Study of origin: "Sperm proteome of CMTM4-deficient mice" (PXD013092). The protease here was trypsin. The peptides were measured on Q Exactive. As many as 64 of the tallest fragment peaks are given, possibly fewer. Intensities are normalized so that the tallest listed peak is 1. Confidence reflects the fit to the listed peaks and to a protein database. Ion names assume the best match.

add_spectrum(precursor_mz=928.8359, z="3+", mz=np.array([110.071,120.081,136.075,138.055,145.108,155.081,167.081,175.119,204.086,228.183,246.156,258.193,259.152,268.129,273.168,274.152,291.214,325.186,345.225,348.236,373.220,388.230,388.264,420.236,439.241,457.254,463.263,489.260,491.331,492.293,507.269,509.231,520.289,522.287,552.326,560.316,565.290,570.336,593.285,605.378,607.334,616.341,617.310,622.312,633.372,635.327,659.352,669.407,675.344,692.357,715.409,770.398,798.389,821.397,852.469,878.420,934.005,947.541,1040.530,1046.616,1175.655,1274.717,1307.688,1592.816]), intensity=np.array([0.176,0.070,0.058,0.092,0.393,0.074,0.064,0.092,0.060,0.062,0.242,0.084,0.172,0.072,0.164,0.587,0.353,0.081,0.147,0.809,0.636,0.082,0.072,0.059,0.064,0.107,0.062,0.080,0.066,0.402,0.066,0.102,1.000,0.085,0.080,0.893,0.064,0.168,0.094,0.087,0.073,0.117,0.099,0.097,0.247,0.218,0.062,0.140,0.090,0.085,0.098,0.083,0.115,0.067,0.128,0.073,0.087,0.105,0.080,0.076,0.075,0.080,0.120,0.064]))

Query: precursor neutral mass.
Neutral mass: 2783.486 Da; formula: (m/z − 1.00728) × 3.

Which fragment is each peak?
y1+ +K[iTRAQ4plex]	291.214
y2+ +G	348.236
y3+ +D	463.263
y4+ +P	560.316
y5+ +D	675.344
y6+ +K[iTRAQ4plex]	947.541
y7+ +V	1046.616
y8+ +E	1175.655
y9+ +V	1274.717
y15++	934.005
b1+ +[iTRAQ4plex]-E	274.152
b2+ +V	373.220
b3+ +F	520.289
b4+ +L	633.372
a1+	246.156
a2+	345.225
a3+	492.293
a4+	605.378
internal PG	155.081
internal PGLG	325.186
internal K[iTRAQ4plex]D	388.230
internal PGLGMH	593.285
internal EVK[iTRAQ4plex]D	616.341
imm. H	110.071
imm. F	120.081
tag ion	145.108

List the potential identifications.
  [iTRAQ4plex]-EVFLPSTPGLGMHVEVK[iTRAQ4plex]DPDGK[iTRAQ4plex] (confidence 99%)

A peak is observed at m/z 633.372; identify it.
The annotation at m/z 633.372 is b4+, which stands for the first 4 residues (EVFL), charge 1+.

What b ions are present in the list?
b1, b2, b3 and b4.

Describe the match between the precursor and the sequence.
Calculation gives m/z 928.8371, hence an error of -1.2 ppm.